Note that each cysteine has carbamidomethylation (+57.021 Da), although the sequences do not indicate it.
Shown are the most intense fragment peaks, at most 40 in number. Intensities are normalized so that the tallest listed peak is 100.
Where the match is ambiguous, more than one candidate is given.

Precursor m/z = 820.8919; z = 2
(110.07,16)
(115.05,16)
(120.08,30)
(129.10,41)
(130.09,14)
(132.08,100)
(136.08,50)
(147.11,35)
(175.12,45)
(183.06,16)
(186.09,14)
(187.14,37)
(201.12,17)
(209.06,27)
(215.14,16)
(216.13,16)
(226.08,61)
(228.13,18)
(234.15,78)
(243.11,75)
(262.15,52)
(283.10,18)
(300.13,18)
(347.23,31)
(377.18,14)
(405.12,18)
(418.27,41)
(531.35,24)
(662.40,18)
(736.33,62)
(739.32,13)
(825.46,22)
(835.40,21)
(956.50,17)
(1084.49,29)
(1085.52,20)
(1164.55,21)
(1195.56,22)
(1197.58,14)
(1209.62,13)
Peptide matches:
1. NQGQQEMYMLAISK - 0.99
Molecular formula: C69H113N19O23S2 | Precursor mass error: -0.3 ppm | Intensity explained: 49% | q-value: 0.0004 | Observed mass: 1639.769 Da
Fragment annotation:
- 234.15: y2+
- 243.11: b2+
- 226.08: b2-NH3+
- 136.08: immonium Y
- 418.27: y4+
- 129.10: y1-H2O+
- 147.11: y1+
- 347.23: y3+
- 531.35: y5+
- 825.46: y7+
- 662.40: y6+
- 283.10: b3-NH3+
- 300.13: b3+
- 956.50: y8+
- 201.12: internal-IS
- 216.13: y2-H2O+
- 130.09: y1-NH3+
- 186.09: internal-QG

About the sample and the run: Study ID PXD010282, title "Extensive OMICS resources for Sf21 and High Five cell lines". The study covers Spodoptera frugiperda and Trichoplusia ni. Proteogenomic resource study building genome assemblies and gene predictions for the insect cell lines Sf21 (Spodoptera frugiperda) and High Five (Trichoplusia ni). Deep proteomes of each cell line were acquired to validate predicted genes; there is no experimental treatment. The sample: strain: Sf21; material: cells; extract: tryptic peptides, high pH reversed-phase prefractionated; method: MaxQuant Andromeda peak list, HCD FTMS. Digestion: trypsin. The peak lists were processed by MaxQuant, which moves fragments of known charge to their 1+ m/z.